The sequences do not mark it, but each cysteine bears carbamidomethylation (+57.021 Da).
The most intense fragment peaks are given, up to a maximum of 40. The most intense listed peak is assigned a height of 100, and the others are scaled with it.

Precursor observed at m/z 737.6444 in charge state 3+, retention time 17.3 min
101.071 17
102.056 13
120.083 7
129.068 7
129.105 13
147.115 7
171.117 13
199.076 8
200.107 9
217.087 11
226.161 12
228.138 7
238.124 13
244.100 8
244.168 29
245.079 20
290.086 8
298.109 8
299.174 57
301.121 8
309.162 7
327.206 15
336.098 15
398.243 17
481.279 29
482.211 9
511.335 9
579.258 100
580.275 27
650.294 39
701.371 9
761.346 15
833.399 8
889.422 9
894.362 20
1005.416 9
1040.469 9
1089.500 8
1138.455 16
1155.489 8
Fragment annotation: y1 +K 147.115; y2 +P 244.168; y5 +PGT[+79.9663] 579.258; y6 +A 650.294; y8 +DE 894.362; b2 +VA 171.117; b3 +Q 299.174; b4 +V 398.243; y3-H3PO4 327.206; y5-H3PO4 481.279; y10-H3PO4 1040.469; internal-ED 245.079; internal-PGT[+79.9663] 336.098; imm Q 101.071; imm E 102.056
Peptide call: VAQVLSCEGEDEDEAPGT[+79.9663]PK [90%]
Mods: phosphorylation on T18
Theoretical neutral mass: 2209.9086 Da
Share of listed intensity explained: 61%
Backbone bonds with an ion: 8 of 19
Protein: DNA ligase 1 (Lig1, P37913)
Neutral mass: 2209.911 Da
Order taken from the database: V1-A2, L5-E12, D13-E14, P16-T18

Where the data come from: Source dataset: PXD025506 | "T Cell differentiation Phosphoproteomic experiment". The sample was taken from Mus musculus. Sample details: strain: D10.G4.1 T cell line; material: CD4+ T cells; time: 10 min; medium: RPMI 1640 with 10% fetal bovine serum and IL-2; extract: Fe-NTA phosphopeptide enrichment of tryptic digest. The sample was digested using trypsin. The instrument in this experiment was Q Exactive HF.